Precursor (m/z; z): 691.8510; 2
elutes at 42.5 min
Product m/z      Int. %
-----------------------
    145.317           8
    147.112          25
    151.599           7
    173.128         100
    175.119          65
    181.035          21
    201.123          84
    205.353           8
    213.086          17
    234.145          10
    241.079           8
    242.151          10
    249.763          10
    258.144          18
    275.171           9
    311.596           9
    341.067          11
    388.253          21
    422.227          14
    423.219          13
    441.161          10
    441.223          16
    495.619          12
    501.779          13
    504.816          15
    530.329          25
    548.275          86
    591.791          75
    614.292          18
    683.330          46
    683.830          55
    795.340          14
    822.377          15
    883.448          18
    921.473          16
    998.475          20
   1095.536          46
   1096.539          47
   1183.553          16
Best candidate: SLSPDSEHAALQK (prob. 99%)
Calculated mass: 1381.6838 Da
Error: +2.7 ppm
Intensity explained: 68%
Bonds covered: 8 of 12
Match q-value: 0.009
Order taken from the database: S1-L2, S6-H8
Matched peaks:
y1: 147.11
a2: 173.13
b2: 201.12
internal PD: 213.09
internal LQ: 242.15
y2-NH3: 258.14
y2: 275.17
y3: 388.25
y5: 530.33
y10^2: 548.28
y11^2: 591.79
precursor-NH3^2: 683.33
precursor-NH3^2 M+1: 683.83
y8: 883.45
y9: 998.48
y10: 1095.54
y10 M+1: 1096.54

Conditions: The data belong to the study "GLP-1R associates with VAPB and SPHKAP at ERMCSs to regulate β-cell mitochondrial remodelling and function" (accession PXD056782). Taxonomy: Rattus norvegicus. Protease: trypsin. Instrument: Q Exactive, HCD.